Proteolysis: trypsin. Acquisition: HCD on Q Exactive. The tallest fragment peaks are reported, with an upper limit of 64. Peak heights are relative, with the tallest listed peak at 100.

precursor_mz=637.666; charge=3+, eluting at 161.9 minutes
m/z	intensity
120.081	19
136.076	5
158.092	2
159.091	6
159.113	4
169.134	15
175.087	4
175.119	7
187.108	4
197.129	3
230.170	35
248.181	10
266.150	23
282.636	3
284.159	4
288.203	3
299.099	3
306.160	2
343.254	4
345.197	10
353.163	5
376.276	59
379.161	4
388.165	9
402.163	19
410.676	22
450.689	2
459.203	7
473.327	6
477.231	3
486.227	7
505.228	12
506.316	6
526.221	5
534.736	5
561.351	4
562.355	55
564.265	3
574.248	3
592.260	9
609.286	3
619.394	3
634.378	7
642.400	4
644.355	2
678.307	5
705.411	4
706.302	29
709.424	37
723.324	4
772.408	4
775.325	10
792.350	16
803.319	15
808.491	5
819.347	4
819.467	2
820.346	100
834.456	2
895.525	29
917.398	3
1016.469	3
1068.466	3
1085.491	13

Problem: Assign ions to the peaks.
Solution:
376.276: y1
562.355: y2
709.424: y3
808.491: y4
895.525: y5
345.197: b1
505.228: b2
592.260: b3
706.302: b4
820.346: b5
917.398: b6
1016.469: b7
574.248: b3-H2O
803.319: b5-NH3
1085.491: b8-H2O
477.231: a2
564.265: a3
678.307: a4
792.350: a5
159.113: int. VS-CO
169.134: int. PV-CO
187.108: int. VS
197.129: int. PV
266.150: int. PVS-H2O
284.159: int. PVS
120.081: imm(F)
159.091: imm(W)
230.170: cleaved tag

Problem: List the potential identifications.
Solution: [TMT6plex]-DC[Carbamidomethyl]SNNPVSVFWK[TMT6plex], probability 99%